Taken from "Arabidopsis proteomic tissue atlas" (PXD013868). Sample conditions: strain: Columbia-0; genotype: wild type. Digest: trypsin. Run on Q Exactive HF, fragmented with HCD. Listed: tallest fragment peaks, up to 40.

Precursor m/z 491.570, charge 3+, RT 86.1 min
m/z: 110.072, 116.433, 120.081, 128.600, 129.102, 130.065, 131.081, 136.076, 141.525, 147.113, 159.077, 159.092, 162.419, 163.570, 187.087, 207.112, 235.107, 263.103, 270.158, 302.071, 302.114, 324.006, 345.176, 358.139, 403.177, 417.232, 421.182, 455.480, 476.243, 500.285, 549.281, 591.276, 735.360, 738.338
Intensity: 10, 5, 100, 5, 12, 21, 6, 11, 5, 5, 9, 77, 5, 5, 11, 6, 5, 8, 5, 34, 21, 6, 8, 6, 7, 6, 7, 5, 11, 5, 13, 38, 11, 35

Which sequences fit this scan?
1. KWSFWFDNQSK 99%

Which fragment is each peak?
imm. F = 120.081, y1-H2O = 129.102, y1 = 147.113, imm. W = 159.092, internal-SF-CO = 207.112, internal-SF = 235.107, internal-FD = 263.103, y3-NH3 = 345.176, y4 = 476.243, b4 = 549.281, y5 = 591.276, b5 = 735.360, y6 = 738.338

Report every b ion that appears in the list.
b4 and b5.

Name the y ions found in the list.
y1, y4, y5 and y6.

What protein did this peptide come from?
Eukaryotic translation initiation factor isoform 4E (EIF(ISO)4E, O04663), residues 31 to 41.

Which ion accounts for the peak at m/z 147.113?
The signal at m/z 147.113 is annotated y1: the last residue (K), charge 1+.